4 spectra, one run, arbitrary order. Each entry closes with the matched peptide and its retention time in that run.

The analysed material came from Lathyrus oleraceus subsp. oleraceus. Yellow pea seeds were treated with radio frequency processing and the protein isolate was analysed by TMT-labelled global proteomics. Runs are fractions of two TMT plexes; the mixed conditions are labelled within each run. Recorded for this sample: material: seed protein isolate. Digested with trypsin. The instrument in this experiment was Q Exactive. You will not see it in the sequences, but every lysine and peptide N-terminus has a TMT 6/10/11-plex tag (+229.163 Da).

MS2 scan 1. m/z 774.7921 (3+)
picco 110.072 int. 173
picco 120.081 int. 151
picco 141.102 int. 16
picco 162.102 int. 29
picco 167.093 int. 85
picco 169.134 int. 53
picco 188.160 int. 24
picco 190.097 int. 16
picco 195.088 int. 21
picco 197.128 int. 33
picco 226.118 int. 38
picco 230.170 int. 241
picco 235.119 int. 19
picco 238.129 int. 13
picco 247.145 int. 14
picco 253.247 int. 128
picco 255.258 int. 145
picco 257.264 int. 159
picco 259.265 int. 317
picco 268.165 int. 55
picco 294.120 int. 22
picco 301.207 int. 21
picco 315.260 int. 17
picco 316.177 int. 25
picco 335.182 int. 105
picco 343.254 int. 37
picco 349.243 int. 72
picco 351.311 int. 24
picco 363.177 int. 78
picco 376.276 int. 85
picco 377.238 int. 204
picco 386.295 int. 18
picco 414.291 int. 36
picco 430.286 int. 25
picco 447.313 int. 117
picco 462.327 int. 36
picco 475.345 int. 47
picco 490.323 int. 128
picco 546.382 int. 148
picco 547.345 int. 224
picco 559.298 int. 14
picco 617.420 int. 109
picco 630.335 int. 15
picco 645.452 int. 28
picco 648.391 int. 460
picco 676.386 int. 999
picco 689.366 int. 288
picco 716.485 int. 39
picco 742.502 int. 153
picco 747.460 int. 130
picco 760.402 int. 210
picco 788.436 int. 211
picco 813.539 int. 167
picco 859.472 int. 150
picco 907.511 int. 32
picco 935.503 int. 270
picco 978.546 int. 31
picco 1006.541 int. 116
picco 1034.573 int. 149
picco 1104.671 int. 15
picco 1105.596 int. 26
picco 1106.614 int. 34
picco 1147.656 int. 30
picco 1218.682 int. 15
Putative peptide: LSSGDVFVIPAGHPVAVKA
How sure: 98%
Also possible: none
Peaks accounted for:
picco 110.072 int. 173 imm. H
picco 120.081 int. 151 imm. F
picco 141.102 int. 16 ?
picco 162.102 int. 29 ?
picco 167.093 int. 85 ?
picco 169.134 int. 53 ?
picco 188.160 int. 24 ?
picco 190.097 int. 16 ?
picco 195.088 int. 21 ?
picco 197.128 int. 33 ?
picco 226.118 int. 38 PAG internal
picco 230.170 int. 241 cleaved tag
picco 235.119 int. 19 ?
picco 238.129 int. 13 ?
picco 247.145 int. 14 ?
picco 253.247 int. 128 ?
picco 255.258 int. 145 ?
picco 257.264 int. 159 ?
picco 259.265 int. 317 ?
picco 268.165 int. 55 PVA internal
picco 294.120 int. 22 ?
picco 301.207 int. 21 ?
picco 315.260 int. 17 a1
picco 316.177 int. 25 ?
picco 335.182 int. 105 ?
picco 343.254 int. 37 b1
picco 349.243 int. 72 ?
picco 351.311 int. 24 ?
picco 363.177 int. 78 PAGH internal
picco 376.276 int. 85 ?
picco 377.238 int. 204 ?
picco 386.295 int. 18 ?
picco 414.291 int. 36 ?
picco 430.286 int. 25 b2
picco 447.313 int. 117 y2
picco 462.327 int. 36 ?
picco 475.345 int. 47 ?
picco 490.323 int. 128 ?
picco 546.382 int. 148 y3
picco 547.345 int. 224 ?
picco 559.298 int. 14 PAGHPV internal
picco 617.420 int. 109 y4
picco 630.335 int. 15 ?
picco 645.452 int. 28 ?
picco 648.391 int. 460 ?
picco 676.386 int. 999 ?
picco 689.366 int. 288 b5
picco 716.485 int. 39 y5
picco 742.502 int. 153 ?
picco 747.460 int. 130 ?
picco 760.402 int. 210 ?
picco 788.436 int. 211 b6
picco 813.539 int. 167 y6
picco 859.472 int. 150 ?
picco 907.511 int. 32 a7
picco 935.503 int. 270 b7
picco 978.546 int. 31 ?
picco 1006.541 int. 116 ?
picco 1034.573 int. 149 b8
picco 1104.671 int. 15 ?
picco 1105.596 int. 26 ?
picco 1106.614 int. 34 ?
picco 1147.656 int. 30 b9
picco 1218.682 int. 15 ?
Recorded at 63.1 min

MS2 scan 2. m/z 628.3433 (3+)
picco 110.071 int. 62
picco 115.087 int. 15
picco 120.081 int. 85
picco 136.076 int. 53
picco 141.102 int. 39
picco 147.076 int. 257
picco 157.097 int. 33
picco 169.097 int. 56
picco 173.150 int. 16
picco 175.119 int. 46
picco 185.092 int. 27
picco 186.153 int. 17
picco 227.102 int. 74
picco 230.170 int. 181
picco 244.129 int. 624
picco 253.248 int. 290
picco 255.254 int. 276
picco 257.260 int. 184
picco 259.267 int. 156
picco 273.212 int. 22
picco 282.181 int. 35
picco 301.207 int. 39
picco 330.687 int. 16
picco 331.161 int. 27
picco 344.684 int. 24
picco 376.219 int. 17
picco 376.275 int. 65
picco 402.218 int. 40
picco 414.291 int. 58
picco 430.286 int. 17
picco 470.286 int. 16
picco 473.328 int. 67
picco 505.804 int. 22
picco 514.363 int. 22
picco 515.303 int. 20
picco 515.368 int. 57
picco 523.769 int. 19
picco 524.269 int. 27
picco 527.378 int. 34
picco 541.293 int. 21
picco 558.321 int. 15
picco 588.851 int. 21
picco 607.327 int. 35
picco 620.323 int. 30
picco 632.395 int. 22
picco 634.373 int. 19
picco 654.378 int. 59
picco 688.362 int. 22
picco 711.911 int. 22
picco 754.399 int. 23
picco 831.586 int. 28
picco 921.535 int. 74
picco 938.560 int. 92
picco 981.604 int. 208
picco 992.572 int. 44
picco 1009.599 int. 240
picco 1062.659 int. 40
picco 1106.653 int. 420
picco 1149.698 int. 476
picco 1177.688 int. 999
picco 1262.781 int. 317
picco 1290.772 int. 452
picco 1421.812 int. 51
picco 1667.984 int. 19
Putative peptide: GDRLPLGAPALMMSPQ
How sure: 99%
Also possible: none
Peaks accounted for:
picco 110.071 int. 62 ?
picco 115.087 int. 15 ?
picco 120.081 int. 85 ?
picco 136.076 int. 53 ?
picco 141.102 int. 39 AP-CO internal
picco 147.076 int. 257 y1
picco 157.097 int. 33 SP-CO internal
picco 169.097 int. 56 AP internal
picco 173.150 int. 16 ?
picco 175.119 int. 46 ?
picco 185.092 int. 27 SP internal
picco 186.153 int. 17 ?
picco 227.102 int. 74 y2-NH3
picco 230.170 int. 181 cleaved tag
picco 244.129 int. 624 y2
picco 253.248 int. 290 ?
picco 255.254 int. 276 ?
picco 257.260 int. 184 ?
picco 259.267 int. 156 ?
picco 273.212 int. 22 ?
picco 282.181 int. 35 PAL internal
picco 301.207 int. 39 ?
picco 330.687 int. 16 ?
picco 331.161 int. 27 y3
picco 344.684 int. 24 ?
picco 376.219 int. 17 b5-NH3^2+
picco 376.275 int. 65 ?
picco 402.218 int. 40 b2
picco 414.291 int. 58 ?
picco 430.286 int. 17 ?
picco 470.286 int. 16 ?
picco 473.328 int. 67 ?
picco 505.804 int. 22 ?
picco 514.363 int. 22 ?
picco 515.303 int. 20 ?
picco 515.368 int. 57 ?
picco 523.769 int. 19 ?
picco 524.269 int. 27 ?
picco 527.378 int. 34 ?
picco 541.293 int. 21 b3-NH3
picco 558.321 int. 15 b3
picco 588.851 int. 21 ?
picco 607.327 int. 35 ?
picco 620.323 int. 30 ?
picco 632.395 int. 22 ?
picco 634.373 int. 19 ?
picco 654.378 int. 59 b4-NH3
picco 688.362 int. 22 ?
picco 711.911 int. 22 ?
picco 754.399 int. 23 ?
picco 831.586 int. 28 ?
picco 921.535 int. 74 b7-NH3
picco 938.560 int. 92 b7
picco 981.604 int. 208 a8
picco 992.572 int. 44 b8-NH3
picco 1009.599 int. 240 b8
picco 1062.659 int. 40 ?
picco 1106.653 int. 420 b9
picco 1149.698 int. 476 a10
picco 1177.688 int. 999 b10
picco 1262.781 int. 317 a11
picco 1290.772 int. 452 b11
picco 1421.812 int. 51 b12
picco 1667.984 int. 19 ?
Recorded at 69.8 min

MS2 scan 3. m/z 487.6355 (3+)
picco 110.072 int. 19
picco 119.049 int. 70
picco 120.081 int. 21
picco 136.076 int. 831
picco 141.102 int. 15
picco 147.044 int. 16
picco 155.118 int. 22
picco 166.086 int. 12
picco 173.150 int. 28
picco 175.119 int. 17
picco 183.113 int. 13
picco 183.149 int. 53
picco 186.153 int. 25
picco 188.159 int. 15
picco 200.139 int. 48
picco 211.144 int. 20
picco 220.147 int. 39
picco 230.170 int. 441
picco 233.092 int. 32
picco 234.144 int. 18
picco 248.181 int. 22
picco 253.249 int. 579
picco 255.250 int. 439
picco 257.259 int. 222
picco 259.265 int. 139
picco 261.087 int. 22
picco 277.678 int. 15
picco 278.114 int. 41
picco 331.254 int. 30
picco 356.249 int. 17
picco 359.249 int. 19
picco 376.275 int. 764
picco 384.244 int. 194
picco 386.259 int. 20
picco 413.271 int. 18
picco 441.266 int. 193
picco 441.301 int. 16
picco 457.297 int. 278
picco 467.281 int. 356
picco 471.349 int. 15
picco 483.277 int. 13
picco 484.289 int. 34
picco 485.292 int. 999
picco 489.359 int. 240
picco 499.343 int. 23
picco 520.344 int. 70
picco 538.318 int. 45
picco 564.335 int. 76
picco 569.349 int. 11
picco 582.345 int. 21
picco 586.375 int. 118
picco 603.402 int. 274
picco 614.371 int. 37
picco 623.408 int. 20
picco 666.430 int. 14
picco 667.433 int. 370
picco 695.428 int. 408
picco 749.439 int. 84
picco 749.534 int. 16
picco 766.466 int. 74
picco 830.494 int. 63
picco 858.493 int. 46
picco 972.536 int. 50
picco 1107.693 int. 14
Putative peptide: PGTPLYNIK
How sure: 99%
Also possible: none
Peaks accounted for:
picco 110.072 int. 19 ?
picco 119.049 int. 70 ?
picco 120.081 int. 21 ?
picco 136.076 int. 831 imm. Y
picco 141.102 int. 15 ?
picco 147.044 int. 16 ?
picco 155.118 int. 22 ?
picco 166.086 int. 12 ?
picco 173.150 int. 28 ?
picco 175.119 int. 17 ?
picco 183.113 int. 13 ?
picco 183.149 int. 53 PL-CO internal
picco 186.153 int. 25 ?
picco 188.159 int. 15 ?
picco 200.139 int. 48 ?
picco 211.144 int. 20 PL internal
picco 220.147 int. 39 ?
picco 230.170 int. 441 cleaved tag
picco 233.092 int. 32 ?
picco 234.144 int. 18 ?
picco 248.181 int. 22 ?
picco 253.249 int. 579 ?
picco 255.250 int. 439 ?
picco 257.259 int. 222 ?
picco 259.265 int. 139 ?
picco 261.087 int. 22 ?
picco 277.678 int. 15 ?
picco 278.114 int. 41 YN internal
picco 331.254 int. 30 ?
picco 356.249 int. 17 a2
picco 359.249 int. 19 y1-NH3
picco 376.275 int. 764 y1
picco 384.244 int. 194 b2
picco 386.259 int. 20 ?
picco 413.271 int. 18 ?
picco 441.266 int. 193 ?
picco 441.301 int. 16 ?
picco 457.297 int. 278 a3
picco 467.281 int. 356 b3-H2O
picco 471.349 int. 15 y2-H2O
picco 483.277 int. 13 ?
picco 484.289 int. 34 ?
picco 485.292 int. 999 b3
picco 489.359 int. 240 y2
picco 499.343 int. 23 ?
picco 520.344 int. 70 ?
picco 538.318 int. 45 ?
picco 564.335 int. 76 b4-H2O
picco 569.349 int. 11 ?
picco 582.345 int. 21 b4
picco 586.375 int. 118 y3-NH3
picco 603.402 int. 274 y3
picco 614.371 int. 37 ?
picco 623.408 int. 20 ?
picco 666.430 int. 14 ?
picco 667.433 int. 370 a5
picco 695.428 int. 408 b5
picco 749.439 int. 84 y4-NH3
picco 749.534 int. 16 ?
picco 766.466 int. 74 y4
picco 830.494 int. 63 a6
picco 858.493 int. 46 b6
picco 972.536 int. 50 b7
picco 1107.693 int. 14 ?
Recorded at 52.2 min

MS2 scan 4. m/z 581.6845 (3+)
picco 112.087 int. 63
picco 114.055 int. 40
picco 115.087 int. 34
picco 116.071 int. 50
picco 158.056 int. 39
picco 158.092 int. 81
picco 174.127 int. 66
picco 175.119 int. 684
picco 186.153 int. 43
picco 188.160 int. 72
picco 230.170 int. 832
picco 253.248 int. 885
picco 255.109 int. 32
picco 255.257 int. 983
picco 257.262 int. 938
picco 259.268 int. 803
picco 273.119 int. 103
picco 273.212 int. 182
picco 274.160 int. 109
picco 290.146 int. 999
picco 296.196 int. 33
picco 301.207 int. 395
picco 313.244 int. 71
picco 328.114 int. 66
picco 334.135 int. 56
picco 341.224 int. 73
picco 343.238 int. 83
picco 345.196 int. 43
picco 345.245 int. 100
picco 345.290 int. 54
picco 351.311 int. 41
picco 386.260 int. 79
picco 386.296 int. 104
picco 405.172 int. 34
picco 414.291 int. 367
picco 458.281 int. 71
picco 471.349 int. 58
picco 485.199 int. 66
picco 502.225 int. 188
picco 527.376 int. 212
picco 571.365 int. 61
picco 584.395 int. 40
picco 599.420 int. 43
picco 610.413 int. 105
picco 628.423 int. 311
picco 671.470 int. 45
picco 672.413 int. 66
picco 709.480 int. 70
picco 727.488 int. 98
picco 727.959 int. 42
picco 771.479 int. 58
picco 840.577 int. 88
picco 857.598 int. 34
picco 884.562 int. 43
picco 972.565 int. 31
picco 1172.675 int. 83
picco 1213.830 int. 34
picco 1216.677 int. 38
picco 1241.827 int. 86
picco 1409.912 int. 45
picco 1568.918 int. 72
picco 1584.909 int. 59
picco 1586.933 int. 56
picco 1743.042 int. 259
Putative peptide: R[+0.9840]RLDIKPDDR
How sure: 85%
Also possible: RR[+0.9840]LDIKPDDR - 5%
Peaks accounted for for the leading candidate:
picco 112.087 int. 63 imm. R-NH3
picco 114.055 int. 40 ?
picco 115.087 int. 34 ?
picco 116.071 int. 50 ?
picco 158.056 int. 39 ?
picco 158.092 int. 81 y1-NH3
picco 174.127 int. 66 ?
picco 175.119 int. 684 y1
picco 186.153 int. 43 ?
picco 188.160 int. 72 ?
picco 230.170 int. 832 cleaved tag
picco 253.248 int. 885 ?
picco 255.109 int. 32 ?
picco 255.257 int. 983 ?
picco 257.262 int. 938 ?
picco 259.268 int. 803 ?
picco 273.119 int. 103 y2-NH3
picco 273.212 int. 182 ?
picco 274.160 int. 109 ?
picco 290.146 int. 999 y2
picco 296.196 int. 33 ?
picco 301.207 int. 395 ?
picco 313.244 int. 71 ?
picco 328.114 int. 66 PDD internal
picco 334.135 int. 56 ?
picco 341.224 int. 73 ?
picco 343.238 int. 83 ?
picco 345.196 int. 43 ?
picco 345.245 int. 100 ?
picco 345.290 int. 54 ?
picco 351.311 int. 41 ?
picco 386.260 int. 79 ?
picco 386.296 int. 104 ?
picco 405.172 int. 34 y3
picco 414.291 int. 367 ?
picco 458.281 int. 71 ?
picco 471.349 int. 58 ?
picco 485.199 int. 66 y4-NH3
picco 502.225 int. 188 y4
picco 527.376 int. 212 ?
picco 571.365 int. 61 ?
picco 584.395 int. 40 ?
picco 599.420 int. 43 ?
picco 610.413 int. 105 ?
picco 628.423 int. 311 ?
picco 671.470 int. 45 ?
picco 672.413 int. 66 ?
picco 709.480 int. 70 ?
picco 727.488 int. 98 ?
picco 727.959 int. 42 ?
picco 771.479 int. 58 b4
picco 840.577 int. 88 ?
picco 857.598 int. 34 ?
picco 884.562 int. 43 b5
picco 972.565 int. 31 y6
picco 1172.675 int. 83 ?
picco 1213.830 int. 34 ?
picco 1216.677 int. 38 ?
picco 1241.827 int. 86 b6
picco 1409.912 int. 45 ?
picco 1568.918 int. 72 b9
picco 1584.909 int. 59 ?
picco 1586.933 int. 56 ?
picco 1743.042 int. 259 ?
Recorded at 56.0 min